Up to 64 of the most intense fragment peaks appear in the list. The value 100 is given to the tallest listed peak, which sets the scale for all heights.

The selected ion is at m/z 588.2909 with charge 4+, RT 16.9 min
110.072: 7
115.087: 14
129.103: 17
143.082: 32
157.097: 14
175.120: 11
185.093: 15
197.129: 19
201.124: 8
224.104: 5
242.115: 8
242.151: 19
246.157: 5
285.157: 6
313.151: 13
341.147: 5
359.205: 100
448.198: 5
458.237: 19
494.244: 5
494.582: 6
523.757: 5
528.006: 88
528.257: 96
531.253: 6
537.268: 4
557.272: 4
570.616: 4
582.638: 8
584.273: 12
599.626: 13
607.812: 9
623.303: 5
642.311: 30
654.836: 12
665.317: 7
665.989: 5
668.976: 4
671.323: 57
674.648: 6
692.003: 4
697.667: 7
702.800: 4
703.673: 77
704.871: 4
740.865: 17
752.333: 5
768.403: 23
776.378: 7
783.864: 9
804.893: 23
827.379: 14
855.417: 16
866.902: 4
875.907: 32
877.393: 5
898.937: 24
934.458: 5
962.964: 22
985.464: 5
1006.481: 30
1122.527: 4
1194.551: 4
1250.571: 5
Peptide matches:
1. AAVPSGASTGAHEAVELRDGDPSR, 99%
Modified residues: none
Molecular formula: C96H156N32O37
Monoisotopic mass: 2349.1309 Da
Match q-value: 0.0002
Explained peaks: 175.120 y1 +R | 359.205 y3 +PS | 531.253 y5 +GD | 458.237 y8^2 +LRD | 607.812 y11^2 +AVE | 740.865 y13^2 +HE | 494.244 y13^3 | 776.378 y14^2 +A | 804.893 y15^2 +G | 855.417 y16^2 +T | 570.616 y16^3 | 898.937 y17^2 +S | 599.626 y17^3 | 934.458 y18^2 +A | 623.303 y18^3 | 962.964 y19^2 +G | 642.311 y19^3 | 1006.481 y20^2 +S | 671.323 y20^3 | 703.673 y21^3 +P | 528.006 y21^4 | 143.082 b2 +AA | 242.151 b3 +V | 115.087 a2 | 157.097 int(PS-CO) | 185.093 int(PS) | 197.129 int(VP) | 224.104 int(PSG-H2O) | 242.115 int(PSG) | 313.151 int(PSGA) | 110.072 imm. H | 494.582 y13^3 iso1 | 528.257 y21^4 iso1

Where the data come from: Sample source (organism): Desulfofundulus sp. TPOSR. The sample: strain: TPOSR (DSM 110707); genome: GCF_011393055.1; material: cells; treatment: lactate (20 mM) as electron donor; time: mid-exponential phase. Digested with trypsin. Peptides were fragmented with HCD and the spectra were recorded on Orbitrap Exploris 480.